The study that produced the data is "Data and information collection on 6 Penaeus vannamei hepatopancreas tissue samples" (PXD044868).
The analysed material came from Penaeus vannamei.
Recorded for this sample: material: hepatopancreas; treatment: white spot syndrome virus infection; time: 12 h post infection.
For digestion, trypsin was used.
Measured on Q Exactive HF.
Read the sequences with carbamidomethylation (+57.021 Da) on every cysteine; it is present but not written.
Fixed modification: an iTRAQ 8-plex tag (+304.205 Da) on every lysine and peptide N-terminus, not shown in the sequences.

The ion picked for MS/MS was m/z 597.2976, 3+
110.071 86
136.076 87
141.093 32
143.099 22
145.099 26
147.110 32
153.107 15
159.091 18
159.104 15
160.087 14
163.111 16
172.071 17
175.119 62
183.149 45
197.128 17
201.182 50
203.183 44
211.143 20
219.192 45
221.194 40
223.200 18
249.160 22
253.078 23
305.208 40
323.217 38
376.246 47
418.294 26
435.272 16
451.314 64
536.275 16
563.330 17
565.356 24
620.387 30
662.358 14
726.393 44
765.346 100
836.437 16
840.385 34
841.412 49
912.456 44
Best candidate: ACGGDIADYQFIR
P(correct): 0.99
Precursor mass error: -3.5 ppm | Intensity explained: 35% | Species: Penaeus vannamei | Neutral mass: 1788.871 Da | Residues whose order the peaks leave open: G3-D5, F11-I12
Peak identities: 136.076 (imm. Y), 175.119 (y1), 376.246 (b1), 435.272 (y3), 536.275 (b2), 563.330 (y4), 726.393 (y5), 765.346 (b5), 841.412 (y6), 912.456 (y7)